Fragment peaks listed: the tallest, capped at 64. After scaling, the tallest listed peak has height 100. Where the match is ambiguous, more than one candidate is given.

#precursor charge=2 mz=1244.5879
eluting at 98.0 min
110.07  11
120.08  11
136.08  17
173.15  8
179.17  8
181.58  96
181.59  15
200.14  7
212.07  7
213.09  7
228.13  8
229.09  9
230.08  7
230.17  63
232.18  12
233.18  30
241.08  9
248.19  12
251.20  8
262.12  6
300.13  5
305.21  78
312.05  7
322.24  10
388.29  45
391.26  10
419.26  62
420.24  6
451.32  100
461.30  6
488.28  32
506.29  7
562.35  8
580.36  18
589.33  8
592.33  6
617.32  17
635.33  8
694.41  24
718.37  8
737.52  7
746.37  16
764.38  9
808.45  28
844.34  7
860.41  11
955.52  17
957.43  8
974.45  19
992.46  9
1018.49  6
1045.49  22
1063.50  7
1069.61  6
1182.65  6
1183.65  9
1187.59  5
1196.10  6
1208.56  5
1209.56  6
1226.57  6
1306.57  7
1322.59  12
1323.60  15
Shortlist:
1) [TMTpro]-NS[Phospho]EENNAYNLFNNEK[TMTpro]	0.99
Modifications: a TMTpro tag on the N-terminus, phosphorylation on S2 and a TMTpro tag on K15 | Precursor error: +1.9 ppm | Intensity explained: 54% | Protein: Transporter, putative (PF3D7_0305300, O97238) | Protein's organism: Plasmodium falciparum | Observed mass: 2487.161 Da | Order taken from the database: S2-E4, N5-Y8, N9-L10
What each peak is:
- 451.32: y1
- 580.36: y2
- 694.41: y3
- 808.45: y4
- 955.52: y5
- 1182.65: y7
- 419.26: b1
- 844.34: b4
- 562.35: y2-H2O
- 488.28: b2-H3PO4
- 617.32: b3-H3PO4
- 746.37: b4-H3PO4
- 860.41: b5-H3PO4
- 974.45: b6-H3PO4
- 1045.49: b7-H3PO4
- 1208.56: b8-H3PO4
- 1322.59: b9-H3PO4
- 391.26: a1
- 200.14: int NL-CO
- 228.13: int NL
- 229.09: int NN
- 262.12: int FN
- 300.13: int NNA
- 120.08: imm F
- 136.08: imm Y
- 305.21: tag ion
- 1209.56: b8-H3PO4 isotope
- 1323.60: b9-H3PO4 isotope

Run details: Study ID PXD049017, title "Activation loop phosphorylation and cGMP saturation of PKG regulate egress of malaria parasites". In terms of species, the sample is from Plasmodium falciparum 3D7. Sample conditions: strain: 3D7; material: schizonts; treatment: compound 2 for 2 h then washout for 15 min; extract: phosphopeptides (SMOAC TiO2 and Fe-NTA), high pH reversed-phase fraction; tmt mix: PKG-GFP control, pkg T695A and pkg T695E lines (rapamycin treated), 3 biological x 2 technical replicates; fraction: 4. Digest: trypsin. These are HCD spectra acquired on Orbitrap Eclipse.